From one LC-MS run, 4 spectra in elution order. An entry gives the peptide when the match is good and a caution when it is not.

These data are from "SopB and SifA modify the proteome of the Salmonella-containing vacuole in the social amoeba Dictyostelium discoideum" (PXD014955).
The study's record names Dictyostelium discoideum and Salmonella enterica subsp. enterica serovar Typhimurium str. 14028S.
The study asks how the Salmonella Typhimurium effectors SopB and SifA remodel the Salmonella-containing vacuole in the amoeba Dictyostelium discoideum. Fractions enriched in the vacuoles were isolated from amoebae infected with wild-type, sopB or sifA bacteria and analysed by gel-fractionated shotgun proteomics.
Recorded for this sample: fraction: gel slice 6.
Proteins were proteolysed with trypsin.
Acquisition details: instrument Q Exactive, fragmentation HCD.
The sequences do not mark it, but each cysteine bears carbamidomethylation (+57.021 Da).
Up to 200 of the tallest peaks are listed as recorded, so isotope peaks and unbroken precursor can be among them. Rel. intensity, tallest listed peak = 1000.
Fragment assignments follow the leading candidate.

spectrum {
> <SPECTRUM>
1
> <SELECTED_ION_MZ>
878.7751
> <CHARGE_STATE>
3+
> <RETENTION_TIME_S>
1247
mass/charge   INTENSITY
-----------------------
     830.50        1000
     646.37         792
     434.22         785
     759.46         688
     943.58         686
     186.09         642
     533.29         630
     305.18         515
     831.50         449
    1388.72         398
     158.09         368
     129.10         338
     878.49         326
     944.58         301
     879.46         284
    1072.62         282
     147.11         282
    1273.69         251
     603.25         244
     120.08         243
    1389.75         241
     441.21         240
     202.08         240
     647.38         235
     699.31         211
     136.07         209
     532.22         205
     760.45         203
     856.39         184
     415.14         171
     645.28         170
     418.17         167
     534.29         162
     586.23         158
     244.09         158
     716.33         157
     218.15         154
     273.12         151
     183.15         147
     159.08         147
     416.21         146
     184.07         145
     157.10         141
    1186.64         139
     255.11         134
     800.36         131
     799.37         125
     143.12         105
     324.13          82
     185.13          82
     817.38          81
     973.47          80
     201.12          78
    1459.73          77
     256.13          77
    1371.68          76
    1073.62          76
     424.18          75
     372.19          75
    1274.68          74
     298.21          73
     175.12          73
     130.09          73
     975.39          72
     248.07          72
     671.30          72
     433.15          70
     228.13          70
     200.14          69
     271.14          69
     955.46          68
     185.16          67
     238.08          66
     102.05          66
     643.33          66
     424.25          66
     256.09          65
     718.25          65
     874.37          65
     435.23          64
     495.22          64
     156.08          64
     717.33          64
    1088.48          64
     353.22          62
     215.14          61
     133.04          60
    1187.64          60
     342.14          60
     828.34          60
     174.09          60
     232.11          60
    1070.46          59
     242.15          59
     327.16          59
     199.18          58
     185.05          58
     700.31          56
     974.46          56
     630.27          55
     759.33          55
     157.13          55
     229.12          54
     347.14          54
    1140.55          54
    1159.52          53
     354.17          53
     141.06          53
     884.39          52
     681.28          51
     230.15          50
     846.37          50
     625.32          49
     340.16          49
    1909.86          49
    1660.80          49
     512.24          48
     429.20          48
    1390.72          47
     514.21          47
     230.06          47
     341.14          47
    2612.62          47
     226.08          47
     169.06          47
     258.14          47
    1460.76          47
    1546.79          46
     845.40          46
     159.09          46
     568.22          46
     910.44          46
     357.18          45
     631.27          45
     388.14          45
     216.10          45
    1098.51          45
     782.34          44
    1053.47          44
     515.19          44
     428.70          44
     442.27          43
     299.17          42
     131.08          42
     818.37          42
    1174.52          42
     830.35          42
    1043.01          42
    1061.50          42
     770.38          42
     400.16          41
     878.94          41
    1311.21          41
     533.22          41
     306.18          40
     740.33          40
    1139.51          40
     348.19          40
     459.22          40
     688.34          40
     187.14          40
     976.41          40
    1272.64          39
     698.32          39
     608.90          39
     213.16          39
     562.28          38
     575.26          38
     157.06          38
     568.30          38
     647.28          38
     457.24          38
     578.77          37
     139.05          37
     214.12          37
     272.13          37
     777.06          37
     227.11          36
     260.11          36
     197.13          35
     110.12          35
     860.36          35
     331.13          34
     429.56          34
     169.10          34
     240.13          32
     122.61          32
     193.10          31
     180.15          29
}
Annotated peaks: 830.50 y8, 646.37 y6, 434.22 y4, 759.46 y7, 943.58 y9, 186.09 b2, 533.29 y5, 305.18 y3, 831.50 y8 isotope, 1388.72 y13, 158.09 a2, 129.10 y1-H2O, 944.58 y9 isotope, 1072.62 y10, 147.11 y1, 1273.69 y12, 603.25 b6, 202.08 NS internal, 647.38 y6 isotope, 699.31 b7-NH3, 532.22 b5, 760.45 y7 isotope, 856.39 b9-H2O, 415.14 b4-H2O, 418.17 ASCV internal, 534.29 y5 isotope, 586.23 b6-NH3, 244.09 NE internal, 716.33 b7, 218.15 y2, 273.12 b3, 159.08 AS internal, 416.21 y4-H2O, 184.07 NS-H2O internal, 157.10 GV internal, 255.11 b3-H2O, 800.36 b8-NH3, 799.37 b8-H2O, 185.13 AL internal, 973.47 b10, 201.12 y2-NH3, 1073.62 y10 isotope, 372.19 TGVN internal, 298.21 LAL internal, 130.09 y1-NH3, 248.07 SC internal, 433.15 b4, 200.14 y2-H2O, 271.14 GVN internal, 955.46 b10-H2O, 185.16 LV-CO internal, 102.05 imm. E, 256.09 b3-NH3, 435.23 y4 isotope, 215.14 LT internal, 133.04 imm. C(cam), 174.09 NS-CO internal, 232.11 CV-CO internal, 157.13 AL-CO internal, 229.12 VE internal, 347.14 SCV internal, 141.06 AS-H2O internal, 514.21 b5-H2O, 230.06 SC-H2O internal, 226.08 NE-H2O internal, 169.06 b2-NH3, 258.14 y5-H2O++, 1546.79 y15, 357.18 NEL internal, 388.14 NSAD internal, 216.10 NE-CO internal, 515.19 b5-NH3, 131.08 AS-CO internal, 533.22 b5 isotope, 306.18 y3 isotope, 688.34 a7, 187.14 LT-CO internal, 698.32 b7-H2O, 213.16 LV internal, 575.26 a6, 214.12 VN internal, 260.11 CV internal, 197.13 LT-H2O internal
Sequence: NASCVALTGVNSADSNELALLVESAK picked at isotope +1 (99%)
Modifications: only the fixed ones
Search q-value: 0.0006

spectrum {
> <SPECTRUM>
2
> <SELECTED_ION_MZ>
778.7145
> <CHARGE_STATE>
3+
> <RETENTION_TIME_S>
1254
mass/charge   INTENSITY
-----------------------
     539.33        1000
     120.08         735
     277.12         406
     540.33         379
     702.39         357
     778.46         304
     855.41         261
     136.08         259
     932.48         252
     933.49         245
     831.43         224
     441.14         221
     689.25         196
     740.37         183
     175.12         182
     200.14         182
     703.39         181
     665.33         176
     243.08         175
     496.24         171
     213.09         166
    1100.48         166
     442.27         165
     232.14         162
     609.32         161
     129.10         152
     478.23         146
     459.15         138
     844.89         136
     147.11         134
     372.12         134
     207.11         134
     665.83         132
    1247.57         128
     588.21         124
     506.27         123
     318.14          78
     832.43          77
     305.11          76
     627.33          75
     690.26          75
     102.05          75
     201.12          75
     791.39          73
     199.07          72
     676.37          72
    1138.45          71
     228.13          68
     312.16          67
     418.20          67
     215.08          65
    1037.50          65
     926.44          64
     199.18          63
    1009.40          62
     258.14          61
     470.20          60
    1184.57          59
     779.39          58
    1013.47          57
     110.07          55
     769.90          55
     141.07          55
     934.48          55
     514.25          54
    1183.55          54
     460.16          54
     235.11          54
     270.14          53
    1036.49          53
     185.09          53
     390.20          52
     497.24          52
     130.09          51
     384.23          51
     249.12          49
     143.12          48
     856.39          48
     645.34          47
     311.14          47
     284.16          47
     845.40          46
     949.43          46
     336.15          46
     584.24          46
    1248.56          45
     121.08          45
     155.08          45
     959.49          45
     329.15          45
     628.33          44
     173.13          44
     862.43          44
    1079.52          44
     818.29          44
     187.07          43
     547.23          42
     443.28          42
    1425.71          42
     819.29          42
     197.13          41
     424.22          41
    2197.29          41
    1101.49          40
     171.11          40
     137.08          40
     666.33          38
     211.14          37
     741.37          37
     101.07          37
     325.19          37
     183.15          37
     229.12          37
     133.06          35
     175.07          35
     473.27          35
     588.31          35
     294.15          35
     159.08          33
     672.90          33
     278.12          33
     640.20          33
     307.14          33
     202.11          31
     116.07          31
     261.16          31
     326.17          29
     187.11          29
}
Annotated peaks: 120.08 imm. F, 855.41 y7, 740.37 y6, 175.12 y1, 213.09 b2-H2O, 1100.48 y10, 442.27 y4-CH4SO, 844.89 y16++, 1247.57 y11, 506.27 y4, 627.33 b6-H2O, 102.05 a1, 312.16 b3-H2O, 1037.50 y10-CH4SO isotope, 926.44 y8, 1013.47 y9, 514.25 b5-H2O, 1036.49 y10-CH4SO, 645.34 b6, 1248.56 y11 isotope, 121.08 imm. F isotope, 329.15 PGSS internal, 628.33 b6-H2O isotope, 862.43 y8-CH4SO, 443.28 y4-CH4SO isotope, 1101.49 y10 isotope, 741.37 y6 isotope
Sequence: ETVTTIPGSSIFSSADSFAM(+15.99)IR picked at isotope +1 (90%)
Modifications: oxidation on M20
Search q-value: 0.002

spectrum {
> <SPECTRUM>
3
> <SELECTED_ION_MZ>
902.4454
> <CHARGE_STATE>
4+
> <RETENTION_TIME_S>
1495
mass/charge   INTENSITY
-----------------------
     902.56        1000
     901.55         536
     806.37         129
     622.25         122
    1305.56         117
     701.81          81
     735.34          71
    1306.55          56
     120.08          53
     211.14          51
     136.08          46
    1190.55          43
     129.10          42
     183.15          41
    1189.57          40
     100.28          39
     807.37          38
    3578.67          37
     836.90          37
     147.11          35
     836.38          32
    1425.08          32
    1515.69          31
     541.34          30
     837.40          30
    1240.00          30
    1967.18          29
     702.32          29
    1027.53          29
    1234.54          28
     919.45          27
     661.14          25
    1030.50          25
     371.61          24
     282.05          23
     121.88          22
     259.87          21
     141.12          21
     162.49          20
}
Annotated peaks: 806.37 y7, 622.25 y5, 1305.56 b11, 701.81 b12++, 735.34 y6, 120.08 imm. F, 211.14 PI internal, 136.08 imm. Y, 129.10 y1-H2O, 183.15 PI-CO internal, 1189.57 y11, 807.37 y7 isotope, 147.11 y1, 1515.69 b13, 1234.54 b10, 919.45 y8, 1030.50 b19++
Sequence: IYEANVDHEYAPIVGVAAFN(+0.98)QLAAQLALGEECK picked at isotope +2 (60%); or IYEANVDHEYAPIVGVAAFNQ(+0.98)LAAQLALGEECK picked at isotope +2 (15%); or IYEANVDHEYAPIVGVAAFNQLAAQ(+0.98)LALGEECK picked at isotope +2 (10%); or something else (15%)

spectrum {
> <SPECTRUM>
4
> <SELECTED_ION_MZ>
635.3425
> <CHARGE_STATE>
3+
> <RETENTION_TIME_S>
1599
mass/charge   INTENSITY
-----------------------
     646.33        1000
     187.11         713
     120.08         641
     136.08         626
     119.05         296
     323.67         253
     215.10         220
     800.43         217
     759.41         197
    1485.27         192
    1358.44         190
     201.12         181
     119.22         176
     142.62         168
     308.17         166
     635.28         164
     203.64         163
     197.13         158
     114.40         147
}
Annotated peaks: 646.33 y5, 187.11 b2, 323.67 y5++, 759.41 y6
Sequence: SVVDTLRM(+15.99)PQIELQEK picked at isotope +2 (35%); or something else (65%)